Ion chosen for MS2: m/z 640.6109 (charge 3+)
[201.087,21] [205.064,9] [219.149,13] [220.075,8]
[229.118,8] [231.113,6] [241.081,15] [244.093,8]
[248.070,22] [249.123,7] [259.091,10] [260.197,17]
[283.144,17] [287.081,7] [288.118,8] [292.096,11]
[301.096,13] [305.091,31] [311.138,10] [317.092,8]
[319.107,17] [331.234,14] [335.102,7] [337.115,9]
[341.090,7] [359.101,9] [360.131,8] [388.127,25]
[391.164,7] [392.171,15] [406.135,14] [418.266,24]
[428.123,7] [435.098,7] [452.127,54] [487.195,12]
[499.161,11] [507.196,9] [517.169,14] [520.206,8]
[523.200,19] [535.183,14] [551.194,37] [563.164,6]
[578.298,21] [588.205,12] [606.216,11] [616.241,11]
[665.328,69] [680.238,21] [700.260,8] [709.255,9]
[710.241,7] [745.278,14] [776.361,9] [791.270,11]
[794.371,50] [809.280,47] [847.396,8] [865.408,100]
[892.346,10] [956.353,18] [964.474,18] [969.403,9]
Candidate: C(+57.02)SGM(+15.99)VEEFVAESC(+57.02)SAIK, 99%
Mods: carbamidomethylation on C1, oxidation on M4 and carbamidomethylation on C13
Calculated mass: 1918.8111 Da
Precursor mass error: -0.1 ppm
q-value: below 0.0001
Observed mass: 1918.811 Da
Matched peaks:
- 865.408: y8
- 665.328: y6
- 452.127: b4
- 794.371: y7
- 809.280: b7
- 551.194: b5
- 305.091: b3
- 388.127: b4-64
- 418.266: y4
- 248.070: b2
- 201.087: AE internal
- 578.298: y5
- 680.238: b6
- 523.200: a5
- 964.474: y9
- 956.353: b8
- 319.107: C(+57.02)SA internal
- 260.197: y2
- 241.081: EE-18 internal
- 406.135: SC(+57.02)SA internal
- 745.278: b7-64
- 331.234: y3
- 301.096: C(+57.02)SA-18 internal
- 487.195: b5-64
- 292.096: SGM(+15.99) internal
- 791.270: b7-18
- 616.241: b6-64
- 259.091: EE internal
- 892.346: b8-64
- 205.064: GM(+15.99) internal
- 776.361: y7-18
- 317.092: SC(+57.02)S-18 internal
- 229.118: VE internal
- 288.118: AES internal
- 847.396: y8-18
- 220.075: a2
- 287.081: b3-18
- 335.102: SC(+57.02)S internal
- 391.164: SGM(+15.99)V internal

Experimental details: In terms of species, the sample is from Leishmania mexicana MHOM/GT/2001/U1103. The sample: strain: MHOM/GT/2001/U1103 Cas9 T7; material: flagellar skeletons (axonemes) of promastigotes; genotype: parental (Cas9 T7); extract: detergent- and salt-insoluble flagellar skeleton fraction. The proteins were cleaved with trypsin. Spectra from Q Exactive, fragmentation method HCD.